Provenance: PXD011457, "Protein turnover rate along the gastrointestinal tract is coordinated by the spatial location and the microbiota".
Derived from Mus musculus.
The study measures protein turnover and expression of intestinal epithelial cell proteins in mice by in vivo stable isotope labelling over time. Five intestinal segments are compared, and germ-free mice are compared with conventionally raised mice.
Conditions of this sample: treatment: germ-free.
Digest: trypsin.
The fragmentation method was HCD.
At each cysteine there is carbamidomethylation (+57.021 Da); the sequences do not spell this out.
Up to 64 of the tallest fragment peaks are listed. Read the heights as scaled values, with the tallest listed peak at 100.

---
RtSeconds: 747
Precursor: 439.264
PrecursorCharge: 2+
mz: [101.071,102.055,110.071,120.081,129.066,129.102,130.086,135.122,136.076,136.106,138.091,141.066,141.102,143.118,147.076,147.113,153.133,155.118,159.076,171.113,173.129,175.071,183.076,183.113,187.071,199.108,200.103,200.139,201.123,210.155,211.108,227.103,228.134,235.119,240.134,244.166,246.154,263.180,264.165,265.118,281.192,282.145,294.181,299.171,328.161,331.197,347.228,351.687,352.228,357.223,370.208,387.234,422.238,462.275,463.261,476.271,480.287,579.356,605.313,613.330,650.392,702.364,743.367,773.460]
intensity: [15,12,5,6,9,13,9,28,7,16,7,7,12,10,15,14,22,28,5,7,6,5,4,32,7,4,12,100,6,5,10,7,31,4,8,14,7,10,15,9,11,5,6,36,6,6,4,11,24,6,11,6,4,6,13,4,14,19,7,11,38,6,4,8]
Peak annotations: 101.071 -> Imm-Q | 135.122 -> y1-H2O | 136.106 -> y1-NH3 | 143.118 -> int AV-CO | 153.133 -> y1 | 171.113 -> int AV | 200.103 -> int QA | 200.139 -> a2 | 211.108 -> b2-NH3 | 228.134 -> b2 | 263.180 -> y2-H2O | 264.165 -> y2-NH3 | 281.192 -> y2 | 282.145 -> b3-NH3 | 299.171 -> b3 | 328.161 -> int QAQ | 352.228 -> y3 | 370.208 -> int AVQA | 462.275 -> y4-H2O | 463.261 -> y4-NH3 | 480.287 -> y4 | 579.356 -> y5 | 650.392 -> y6
Hits: {"NLAVQAQK(+6)": 0.99}
Elemental formula: C31[13C]6H66N12O12
Explained intensity: 57%
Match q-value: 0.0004
From protein: Tumor necrosis factor alpha-induced protein 8 (Tnfaip8, Q921Z5)
Residues: 20-27
Species: Mus musculus
Neutral mass: 876.513 Da
Residues whose order the peaks leave open: N1-L2